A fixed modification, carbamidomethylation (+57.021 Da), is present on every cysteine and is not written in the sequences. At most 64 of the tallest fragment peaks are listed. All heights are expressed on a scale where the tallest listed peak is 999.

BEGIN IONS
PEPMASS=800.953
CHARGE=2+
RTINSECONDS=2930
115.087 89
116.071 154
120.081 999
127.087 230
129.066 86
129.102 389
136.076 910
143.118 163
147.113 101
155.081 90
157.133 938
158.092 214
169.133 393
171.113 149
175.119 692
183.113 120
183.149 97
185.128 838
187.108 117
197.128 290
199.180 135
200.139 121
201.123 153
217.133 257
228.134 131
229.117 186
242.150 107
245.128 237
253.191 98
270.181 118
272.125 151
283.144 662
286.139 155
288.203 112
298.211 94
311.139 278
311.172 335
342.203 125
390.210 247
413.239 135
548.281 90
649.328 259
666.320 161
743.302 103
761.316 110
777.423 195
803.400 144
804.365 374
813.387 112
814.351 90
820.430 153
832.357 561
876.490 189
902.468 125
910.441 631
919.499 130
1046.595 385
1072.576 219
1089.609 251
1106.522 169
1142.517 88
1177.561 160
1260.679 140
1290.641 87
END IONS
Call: ALLDVGLVK[Carbamyl]TTTGNR (0.90)
Modifications: carbamylation on K9; Monoisotopic mass: 1599.8944 Da; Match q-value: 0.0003; Neutral mass: 1599.891 Da
Fragment annotation: 157.13 -> a2; 158.09 -> y1-NH3; 175.12 -> y1; 185.13 -> b2; 270.18 -> internal VGL; 272.13 -> internal DVG; 298.21 -> b3; 342.20 -> internal LLD; 413.24 -> b4; 548.28 -> y5; 649.33 -> y6; 803.40 -> y7-NH3; 820.43 -> y7; 902.47 -> y8-NH3; 919.50 -> y8; 1072.58 -> y10-NH3; 1089.61 -> y10

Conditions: Cleaved with trypsin. Fragment ions were generated by HCD.